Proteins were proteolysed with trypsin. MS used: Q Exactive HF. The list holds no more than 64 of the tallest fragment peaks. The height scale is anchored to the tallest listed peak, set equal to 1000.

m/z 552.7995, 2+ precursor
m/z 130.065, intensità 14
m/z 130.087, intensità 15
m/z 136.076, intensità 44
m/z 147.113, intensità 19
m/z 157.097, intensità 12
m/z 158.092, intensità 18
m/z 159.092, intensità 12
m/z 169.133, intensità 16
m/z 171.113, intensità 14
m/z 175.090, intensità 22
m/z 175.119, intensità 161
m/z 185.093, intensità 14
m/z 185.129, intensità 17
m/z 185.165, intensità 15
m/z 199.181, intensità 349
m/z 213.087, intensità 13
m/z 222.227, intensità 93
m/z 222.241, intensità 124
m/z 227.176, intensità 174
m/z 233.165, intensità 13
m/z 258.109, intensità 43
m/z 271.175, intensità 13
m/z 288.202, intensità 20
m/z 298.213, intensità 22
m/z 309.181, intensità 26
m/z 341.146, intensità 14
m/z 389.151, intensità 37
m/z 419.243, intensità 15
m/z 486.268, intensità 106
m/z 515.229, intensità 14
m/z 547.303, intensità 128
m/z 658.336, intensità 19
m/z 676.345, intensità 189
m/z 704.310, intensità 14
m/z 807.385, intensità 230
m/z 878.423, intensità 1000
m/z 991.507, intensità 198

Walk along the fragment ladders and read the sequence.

The precursor ion at m/z 552.7995 carries charge 2+, so its neutral mass is 1103.584 Da.

y series (read from the C-terminus; start 19.018, water plus a proton):
y1 175.119: +156.101 = R
y2 288.202: +113.083 = L/I
y3 419.243: +131.041 = M
y4 547.303: +128.060 = Q
y5 676.345: +129.042 = E
y6 807.385: +131.040 = M
y7 878.423: +71.038 = A
y8 991.507: +113.084 = L/I
Step from the final y ion to the whole peptide (MH+): 113.08 = L/I

For the b series, read from the N-terminus and start from a proton (1.007):
b2 227.176: +226.169 = possibly L/I + L/I
b3 298.213: +71.037 = A

We match the spectrum to ILAMEQMLR, calculated mass 1103.583 Da. The ladders do not distinguish L from I.

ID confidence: confident
Explained peaks: 158.092 -> y1-NH3 | 175.119 -> y1 | 185.129 -> internal LA | 199.181 -> a2 | 227.176 -> b2 | 258.109 -> internal EQ | 271.175 -> y2-NH3 | 288.202 -> y2 | 298.213 -> b3 | 389.151 -> internal MEQ | 419.243 -> y3 | 547.303 -> y4 | 658.336 -> y5-H2O | 676.345 -> y5 | 807.385 -> y6 | 878.423 -> y7 | 991.507 -> y8